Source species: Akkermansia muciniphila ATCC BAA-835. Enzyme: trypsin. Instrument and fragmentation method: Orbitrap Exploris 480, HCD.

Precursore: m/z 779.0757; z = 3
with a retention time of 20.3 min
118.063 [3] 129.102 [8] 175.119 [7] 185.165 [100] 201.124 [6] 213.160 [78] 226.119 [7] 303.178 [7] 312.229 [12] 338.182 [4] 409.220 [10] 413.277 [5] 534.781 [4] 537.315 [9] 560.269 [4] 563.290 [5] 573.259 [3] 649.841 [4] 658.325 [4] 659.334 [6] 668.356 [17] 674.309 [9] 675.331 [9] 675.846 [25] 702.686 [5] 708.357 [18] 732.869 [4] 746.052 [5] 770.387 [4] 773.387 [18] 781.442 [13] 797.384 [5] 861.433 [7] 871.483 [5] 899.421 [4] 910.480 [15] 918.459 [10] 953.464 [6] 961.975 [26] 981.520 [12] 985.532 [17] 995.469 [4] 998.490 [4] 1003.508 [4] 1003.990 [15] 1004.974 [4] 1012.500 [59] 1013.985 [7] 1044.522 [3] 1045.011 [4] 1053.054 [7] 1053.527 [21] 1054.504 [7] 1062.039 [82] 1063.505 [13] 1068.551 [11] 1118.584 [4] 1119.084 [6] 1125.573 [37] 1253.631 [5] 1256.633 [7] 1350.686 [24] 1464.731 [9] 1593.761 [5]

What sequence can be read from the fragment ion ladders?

The neutral mass is 2334.205 Da for the 3+ precursor at m/z 779.0757.

y series, read from the C-terminus, starting from water plus a proton (19.018):
y1 175.119: +156.101 = R
y2 338.182: +163.063 = Y
y3 409.220: +71.038 = A
y4 537.315: +128.095 = K
y5 668.356: +131.041 = M
y6 781.442: +113.086 = L/I
y7 910.480: +129.038 = E
y8 981.520: +71.040 = A
y9 1068.551: +87.031 = S
y10 1125.573: +57.022 = G
y11 1253.631: +128.058 = Q
y12 1350.686: +97.055 = P
y13 1464.731: +114.045 = N
y14 1593.761: +129.030 = E
From the final y ion to the full peptide (MH+): 741.45 = a stretch of undetermined residues

b series | from N-terminus | start H+ (1.007):
b2 213.160: +212.153 = perhaps L/I + V (order unknown)
b3 312.229: +99.069 = V
b4 413.277: +101.048 = T
b 871.483: +458.206 = a stretch of undetermined residues
b 985.532: +114.049 = N

b 413.277 plus y 1593.761 differs from the neutral mass plus two protons by 329.18 = a stretch of undetermined residues

Reading, N- to C-terminus: [212.153 Da]VT[329.18 Da]ENPQGSAELMKAYR (unresolved stretches are given as masses). I and L are not distinguished.

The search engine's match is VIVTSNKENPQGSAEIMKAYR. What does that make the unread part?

The gap of 212.153 is VI, calculated 212.152.
The gap of 329.18 is SNK, calculated 329.170.
Whole peptide: calculated 2334.200 Da, measured 2334.205.

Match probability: 0.99
Fragment matches:
  185.17 a2+
  1062.04 y19++
  213.16 b2+
  1012.50 y18++
  1125.57 y10+
  961.98 y17++
  675.85 y12++
  1350.69 y12+
  1053.53 y19-NH3++
  708.36 y19+++
  985.53 b9+
  668.36 y5+
  910.48 y7+
  1003.99 y18-NH3++
  781.44 y6+
  981.52 y8+
  312.23 b3+
  1068.55 y9+
  918.46 y16++
  409.22 y3+
  537.32 y4+
  675.33 y18+++
  1464.73 y13+
  861.43 y15++
  226.12 internal PQ
  175.12 y1+
  953.46 y17-NH3++
  1119.08 y20++ 13C
  201.12 internal VT
  563.29 y10++
  1253.63 y11+
  746.05 y20+++
  797.38 y14++
  871.48 b8+
  413.28 b4+
  1593.76 y14+
  338.18 y2+
  1118.58 y20++
  732.87 y13++
  534.78 y9++